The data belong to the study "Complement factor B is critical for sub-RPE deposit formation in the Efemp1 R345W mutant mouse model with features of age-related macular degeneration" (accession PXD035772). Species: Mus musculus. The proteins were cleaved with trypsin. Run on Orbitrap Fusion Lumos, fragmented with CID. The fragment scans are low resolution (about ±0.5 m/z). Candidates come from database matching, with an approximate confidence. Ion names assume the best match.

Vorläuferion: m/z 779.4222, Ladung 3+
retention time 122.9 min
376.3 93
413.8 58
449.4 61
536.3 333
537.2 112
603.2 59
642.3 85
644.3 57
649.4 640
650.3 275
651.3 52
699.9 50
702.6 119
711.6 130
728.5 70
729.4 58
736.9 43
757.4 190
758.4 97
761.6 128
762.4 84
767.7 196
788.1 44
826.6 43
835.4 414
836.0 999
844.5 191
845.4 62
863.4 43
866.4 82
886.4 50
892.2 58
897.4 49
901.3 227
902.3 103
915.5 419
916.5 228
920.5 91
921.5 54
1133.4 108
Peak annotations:
376.3 → y1+ +K[TMT6plex]
536.3 → y2+ +C[Carbamidomethyl]
649.4 → y3+ +I
762.4 → y4+ +I
863.4 → y5+ +T
920.5 → y6+ +G
711.6 → y11++
644.3 → b5+
757.4 → b6+ +I
915.5 → b8+ +SA
788.1 → b15++
901.3 → b17++ +II
702.6 → y11-H2O++
897.4 → b8-H2O+
699.9 → b13-H2O++
728.5 → b14-H2O++
835.4 → b16-H2O++
844.5 → b7+ or b16++
537.2 → y2+ iso1
650.3 → y3+ iso1
758.4 → b6+ iso1
916.5 → b8+ iso1
921.5 → y6+ iso1
Peptide: [TMT6plex]-NTAGAISAPSESTGTIIC[Carbamidomethyl]K[TMT6plex] [0.99]
PTMs: a TMT 6/10/11-plex tag on the N-terminus, carbamidomethylation on C18 and a TMT 6/10/11-plex tag on K19; Elemental formula: C93[13C]8H172N24[15N]2O34S; Theoretical neutral mass: 2335.2459 Da; Error: -0.5 ppm